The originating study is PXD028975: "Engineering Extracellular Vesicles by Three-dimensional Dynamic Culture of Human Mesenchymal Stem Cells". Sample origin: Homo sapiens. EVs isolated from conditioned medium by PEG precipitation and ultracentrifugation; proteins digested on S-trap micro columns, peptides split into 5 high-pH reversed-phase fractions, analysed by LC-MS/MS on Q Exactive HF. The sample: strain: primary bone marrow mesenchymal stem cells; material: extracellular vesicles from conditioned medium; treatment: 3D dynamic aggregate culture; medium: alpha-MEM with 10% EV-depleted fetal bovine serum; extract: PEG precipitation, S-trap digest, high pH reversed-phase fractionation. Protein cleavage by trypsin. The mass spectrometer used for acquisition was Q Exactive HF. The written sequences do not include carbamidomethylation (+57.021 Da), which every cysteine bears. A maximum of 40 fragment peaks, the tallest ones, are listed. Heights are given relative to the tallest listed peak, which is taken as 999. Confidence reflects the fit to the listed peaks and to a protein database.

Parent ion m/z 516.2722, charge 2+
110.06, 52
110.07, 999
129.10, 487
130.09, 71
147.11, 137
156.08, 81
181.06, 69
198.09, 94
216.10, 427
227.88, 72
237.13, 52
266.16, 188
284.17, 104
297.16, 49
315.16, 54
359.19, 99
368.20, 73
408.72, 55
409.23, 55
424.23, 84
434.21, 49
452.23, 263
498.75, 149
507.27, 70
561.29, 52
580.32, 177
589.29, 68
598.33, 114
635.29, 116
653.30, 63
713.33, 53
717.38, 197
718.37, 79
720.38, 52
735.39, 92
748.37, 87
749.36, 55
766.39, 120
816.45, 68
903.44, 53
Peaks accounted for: immonium H at 110.07; y(1)-H2O at 129.10; y(1)-NH3 at 130.09; y(1) at 147.11; b(2) at 266.16; y(3)-H2O at 297.16; y(3) at 315.16; b(6) 2+ at 359.19; y(4)-H2O at 434.21; y(4) at 452.23; p-H2O 2+ at 507.27; b(5) at 580.32; y(6)-H2O at 635.29; y(6) at 653.30; b(6) at 717.38; y(7)-H2O at 748.37; y(7)-NH3 at 749.36; y(7) at 766.39; y(8) at 903.44
Likeliest peptide: KHLNSHE[Dehydrated]GK
Reliability: 90%
Mods: dehydration on E7
Theoretical neutral mass: 1030.5308 Da
Precursor error: -0.9 ppm
Explained intensity: 63%
Cleavages seen: 6 of 8
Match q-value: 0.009
Source protein: PR domain zinc finger protein 4 (PRDM4, Q9UKN5)
Position in protein: 719-727
Protein's organism: Homo sapiens
Precursor neutral mass: 1030.530 Da
Stretches of unproven order: N4-S5, E7-G8